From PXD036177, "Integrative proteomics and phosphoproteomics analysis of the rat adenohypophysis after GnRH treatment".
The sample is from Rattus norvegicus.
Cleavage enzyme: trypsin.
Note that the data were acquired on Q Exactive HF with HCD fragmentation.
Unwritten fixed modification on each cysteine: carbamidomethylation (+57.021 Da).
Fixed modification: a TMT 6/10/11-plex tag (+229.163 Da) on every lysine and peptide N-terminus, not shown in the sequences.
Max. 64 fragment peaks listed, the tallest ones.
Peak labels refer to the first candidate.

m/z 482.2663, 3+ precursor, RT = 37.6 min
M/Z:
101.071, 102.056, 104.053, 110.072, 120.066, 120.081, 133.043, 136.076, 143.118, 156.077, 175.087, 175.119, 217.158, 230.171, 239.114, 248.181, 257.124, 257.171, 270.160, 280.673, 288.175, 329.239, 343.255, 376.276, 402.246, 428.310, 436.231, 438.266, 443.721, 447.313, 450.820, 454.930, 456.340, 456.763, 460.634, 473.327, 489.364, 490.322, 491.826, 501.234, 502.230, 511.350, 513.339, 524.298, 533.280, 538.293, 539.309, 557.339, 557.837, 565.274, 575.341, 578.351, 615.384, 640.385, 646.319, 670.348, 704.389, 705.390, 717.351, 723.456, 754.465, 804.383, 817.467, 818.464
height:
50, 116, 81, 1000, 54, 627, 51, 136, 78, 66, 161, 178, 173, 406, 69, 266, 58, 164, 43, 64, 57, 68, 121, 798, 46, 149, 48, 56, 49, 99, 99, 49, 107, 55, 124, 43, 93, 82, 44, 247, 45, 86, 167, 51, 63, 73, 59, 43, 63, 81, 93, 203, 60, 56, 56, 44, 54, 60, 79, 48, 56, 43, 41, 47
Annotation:
y1 +T	120.066
y2 +H	257.124
y4 +YI	533.280
b1 +V	329.239
b2 +V	428.310
b3 +M[Oxidation]	575.341
b6 2+ +LSH	456.763
b7 2+ +Y	538.293
y1-H2O	102.056
y2-H2O	239.114
b3-H2O	557.339
Imm-M	104.053
Imm-H	110.072
Imm-Y	136.076
whole tag	230.171
Matches:
  VVM[Oxidation]LSHYIHT: 70%